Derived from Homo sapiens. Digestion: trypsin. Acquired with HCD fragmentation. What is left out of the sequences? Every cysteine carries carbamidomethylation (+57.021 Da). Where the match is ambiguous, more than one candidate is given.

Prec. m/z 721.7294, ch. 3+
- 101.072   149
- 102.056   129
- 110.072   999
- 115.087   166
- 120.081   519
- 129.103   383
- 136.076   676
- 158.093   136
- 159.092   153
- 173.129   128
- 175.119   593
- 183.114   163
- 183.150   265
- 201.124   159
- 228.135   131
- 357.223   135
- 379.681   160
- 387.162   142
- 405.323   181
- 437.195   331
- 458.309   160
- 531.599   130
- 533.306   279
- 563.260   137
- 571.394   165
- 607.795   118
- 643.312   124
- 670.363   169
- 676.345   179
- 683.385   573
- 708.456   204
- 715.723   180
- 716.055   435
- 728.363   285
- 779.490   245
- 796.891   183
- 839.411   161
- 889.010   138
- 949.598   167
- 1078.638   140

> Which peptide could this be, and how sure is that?
DRDSQRDLVEAVAHILGIR - 0.99

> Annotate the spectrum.
immonium H 110.072, y1 175.119, y18+++ 683.385, parent-NH3+++ 716.055, b7++ 437.195, b13++ 728.363, y7 779.490, y6 708.456, b14++ 796.891, parent-H2O+++ 715.723, y9 949.598, y5 571.394, b6++ 379.681, y4 458.309, immonium Q 101.072, b3 387.162, y10 1078.638, y16++ 889.010, y1-NH3 158.093, immonium E 102.056, b11++ 643.312, b10++ 607.795